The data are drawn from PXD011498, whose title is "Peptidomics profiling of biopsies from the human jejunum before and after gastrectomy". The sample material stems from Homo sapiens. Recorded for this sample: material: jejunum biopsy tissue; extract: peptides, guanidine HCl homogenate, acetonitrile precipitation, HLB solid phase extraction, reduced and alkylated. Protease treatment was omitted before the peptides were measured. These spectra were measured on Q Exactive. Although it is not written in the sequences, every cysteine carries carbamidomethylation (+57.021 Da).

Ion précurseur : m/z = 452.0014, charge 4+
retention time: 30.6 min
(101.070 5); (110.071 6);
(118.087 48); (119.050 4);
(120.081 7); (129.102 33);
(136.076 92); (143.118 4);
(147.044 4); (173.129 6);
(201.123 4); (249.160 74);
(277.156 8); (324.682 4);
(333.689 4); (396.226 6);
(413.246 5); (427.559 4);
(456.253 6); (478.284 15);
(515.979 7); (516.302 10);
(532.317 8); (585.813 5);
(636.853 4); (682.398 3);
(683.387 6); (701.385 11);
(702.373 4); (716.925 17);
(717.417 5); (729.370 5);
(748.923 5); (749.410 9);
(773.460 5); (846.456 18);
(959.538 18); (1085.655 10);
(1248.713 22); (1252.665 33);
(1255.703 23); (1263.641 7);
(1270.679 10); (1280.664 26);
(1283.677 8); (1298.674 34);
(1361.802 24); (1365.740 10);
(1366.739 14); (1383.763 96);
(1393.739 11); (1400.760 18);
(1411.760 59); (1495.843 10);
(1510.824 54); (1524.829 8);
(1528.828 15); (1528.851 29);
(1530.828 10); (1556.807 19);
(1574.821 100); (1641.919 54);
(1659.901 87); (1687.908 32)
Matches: {"YIQQARKAPSGRMSIV": "secure, 99%"}
PTMs: none | Chemical formula: C78H133N25O22S | Precursor error: -0.7 ppm | Intensity explained: 60% | Bonds covered: 8 of 15 | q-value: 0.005 | Order not shown by the fragments: A5-A8, S10-S14
Ion assignments: 118.09 y1, 749.41 y7, 846.46 y8, 636.85 y12^2+, 1400.76 y13, 1528.83 y14, 1641.92 y15, 277.16 b2, 959.54 b8, 1574.82 b14, 1687.91 b15, 1255.70 y12-NH3, 1383.76 y13-NH3, 1510.82 y14-H2O, 1556.81 b14-H2O, 249.16 a2, 1659.90 a15, 173.13 internal SI-CO, 201.12 internal SI, 101.07 immonium Q, 136.08 immonium Y